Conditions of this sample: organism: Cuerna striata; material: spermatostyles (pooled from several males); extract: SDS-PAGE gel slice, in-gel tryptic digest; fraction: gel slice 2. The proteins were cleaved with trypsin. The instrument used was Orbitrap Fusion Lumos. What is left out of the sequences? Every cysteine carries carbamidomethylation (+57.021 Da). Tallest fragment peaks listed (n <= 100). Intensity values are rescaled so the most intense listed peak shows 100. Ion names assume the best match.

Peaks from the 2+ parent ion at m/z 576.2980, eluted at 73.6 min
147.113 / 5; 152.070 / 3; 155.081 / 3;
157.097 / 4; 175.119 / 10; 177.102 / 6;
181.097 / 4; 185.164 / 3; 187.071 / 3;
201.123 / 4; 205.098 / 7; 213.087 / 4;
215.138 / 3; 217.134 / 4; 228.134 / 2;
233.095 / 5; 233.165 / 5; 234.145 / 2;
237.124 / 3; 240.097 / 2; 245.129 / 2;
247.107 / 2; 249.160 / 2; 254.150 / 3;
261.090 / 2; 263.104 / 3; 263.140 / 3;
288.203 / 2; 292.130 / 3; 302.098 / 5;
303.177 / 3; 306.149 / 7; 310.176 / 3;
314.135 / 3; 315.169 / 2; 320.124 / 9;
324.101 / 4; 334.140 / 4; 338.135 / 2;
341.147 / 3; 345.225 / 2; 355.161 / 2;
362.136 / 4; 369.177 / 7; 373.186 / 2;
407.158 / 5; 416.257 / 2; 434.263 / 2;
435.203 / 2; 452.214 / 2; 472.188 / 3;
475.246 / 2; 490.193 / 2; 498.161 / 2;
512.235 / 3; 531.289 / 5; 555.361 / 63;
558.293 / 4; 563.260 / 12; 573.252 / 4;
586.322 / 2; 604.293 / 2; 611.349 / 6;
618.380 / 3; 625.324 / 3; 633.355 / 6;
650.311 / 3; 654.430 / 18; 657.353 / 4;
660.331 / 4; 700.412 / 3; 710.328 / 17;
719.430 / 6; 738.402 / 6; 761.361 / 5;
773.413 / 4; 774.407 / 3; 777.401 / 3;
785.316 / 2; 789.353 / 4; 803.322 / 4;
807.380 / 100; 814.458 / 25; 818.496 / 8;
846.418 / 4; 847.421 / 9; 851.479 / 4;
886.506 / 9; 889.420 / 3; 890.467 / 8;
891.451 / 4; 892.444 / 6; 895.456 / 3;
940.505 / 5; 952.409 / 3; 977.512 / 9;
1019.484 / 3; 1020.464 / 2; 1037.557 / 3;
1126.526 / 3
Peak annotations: {"175.12": "y1", "345.23": "y3", "555.36": "y5", "654.43": "y6", "814.46": "y7", "977.51": "y8", "338.14": "b3", "498.16": "b4", "807.38": "b7", "320.12": "b3-H2O", "789.35": "b7-H2O", "324.10": "internal YC"}
Matches:
  SSYCVPILGR	99%
Modified residues: only the fixed ones
Monoisotopic mass: 1150.5805 Da
Explained intensity: 42%
Bond coverage: 6 of 9
Observed mass: 1150.581 Da
Stretches of unproven order: P6-I7, L8-G9